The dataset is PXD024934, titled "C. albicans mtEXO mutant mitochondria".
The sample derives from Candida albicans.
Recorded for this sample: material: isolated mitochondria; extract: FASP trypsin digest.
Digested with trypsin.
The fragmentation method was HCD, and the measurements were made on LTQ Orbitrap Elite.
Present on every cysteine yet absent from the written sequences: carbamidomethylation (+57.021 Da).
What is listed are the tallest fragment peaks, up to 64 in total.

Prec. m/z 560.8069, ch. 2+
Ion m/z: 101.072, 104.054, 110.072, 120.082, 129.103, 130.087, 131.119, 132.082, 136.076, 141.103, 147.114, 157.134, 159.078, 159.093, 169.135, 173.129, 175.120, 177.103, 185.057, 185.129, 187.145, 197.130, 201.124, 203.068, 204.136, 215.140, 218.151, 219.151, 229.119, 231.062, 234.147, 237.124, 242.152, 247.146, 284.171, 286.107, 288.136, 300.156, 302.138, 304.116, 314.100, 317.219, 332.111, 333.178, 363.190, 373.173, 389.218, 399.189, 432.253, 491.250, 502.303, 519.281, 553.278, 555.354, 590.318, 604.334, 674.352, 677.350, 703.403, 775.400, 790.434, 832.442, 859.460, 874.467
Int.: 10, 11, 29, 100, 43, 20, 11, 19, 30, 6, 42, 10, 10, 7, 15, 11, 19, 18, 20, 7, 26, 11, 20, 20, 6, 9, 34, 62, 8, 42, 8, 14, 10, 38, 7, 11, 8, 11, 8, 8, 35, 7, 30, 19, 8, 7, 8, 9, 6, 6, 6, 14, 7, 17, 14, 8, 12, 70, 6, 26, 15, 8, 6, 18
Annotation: {"147.114": "y1", "204.136": "y2", "389.218": "y4", "502.303": "y5", "674.352": "y7", "775.400": "y8", "874.467": "y9", "247.146": "b2", "129.103": "y1-H2O", "130.087": "y1-NH3", "219.151": "a2", "373.173": "internal-VTGD", "120.082": "immonium F"}
Putative IDs:
1. VFVTGDLNAGK (0.99)
Precursor error: +6.1 ppm
Explained intensity: 34%
Backbone bonds with an ion: 7 of 10
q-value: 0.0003
Protein match: Mitofusin (FZO1, Q59P94)
Position in protein: 223-233
Organism: Candida albicans
Order not shown by the fragments: V1-F2, G5-D6, N8-A9
Probably mixed in: DDTISASVDAK/2 at m/z 561.27, with y2 218.151, b2 231.062, b3 332.111, y3 333.178, y5 519.281, y6 590.318, y7 677.350, y8 790.434